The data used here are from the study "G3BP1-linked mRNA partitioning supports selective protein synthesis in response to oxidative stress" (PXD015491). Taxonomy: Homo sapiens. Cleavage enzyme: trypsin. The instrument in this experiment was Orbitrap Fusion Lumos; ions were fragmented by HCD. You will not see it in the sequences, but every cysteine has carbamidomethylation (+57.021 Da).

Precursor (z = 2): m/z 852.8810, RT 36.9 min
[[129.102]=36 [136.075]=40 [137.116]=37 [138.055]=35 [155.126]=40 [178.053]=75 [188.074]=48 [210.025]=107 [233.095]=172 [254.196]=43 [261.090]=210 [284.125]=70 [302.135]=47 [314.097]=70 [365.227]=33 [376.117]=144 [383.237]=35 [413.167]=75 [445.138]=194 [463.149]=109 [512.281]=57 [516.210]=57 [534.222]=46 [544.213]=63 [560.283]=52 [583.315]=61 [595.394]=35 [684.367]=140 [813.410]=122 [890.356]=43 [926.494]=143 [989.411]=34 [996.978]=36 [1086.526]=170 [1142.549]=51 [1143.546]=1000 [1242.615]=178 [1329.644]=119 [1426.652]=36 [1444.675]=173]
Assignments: y1 (155.13); y2 (254.20); y3 (383.24); y4 (512.28); y5 (583.32); y6 (684.37); y7 (813.41); y8 (926.49); y9 (1086.53); y10 (1143.55); y11 (1242.62); y12 (1329.64); y13 (1444.68); b2 (261.09); b3 (376.12); b4 (463.15); y1-H2O (137.12); y3-H2O (365.23); y13-H2O (1426.65); b4-H2O (445.14); b5-H2O (544.21); a2 (233.10); int. DSV-H2O (284.13); int. DSV (302.14)
Top hit: MEDSVGCLETAEEVK(+8) 99%
PTMs: a heavy SILAC label on K15
Molecular formula: C62[13C]6H113N15[15N]2O29S2
Error: +0.1 ppm
Share of listed intensity explained: 80%
Organism: Homo sapiens
Residues the ladder does not order: M1-E2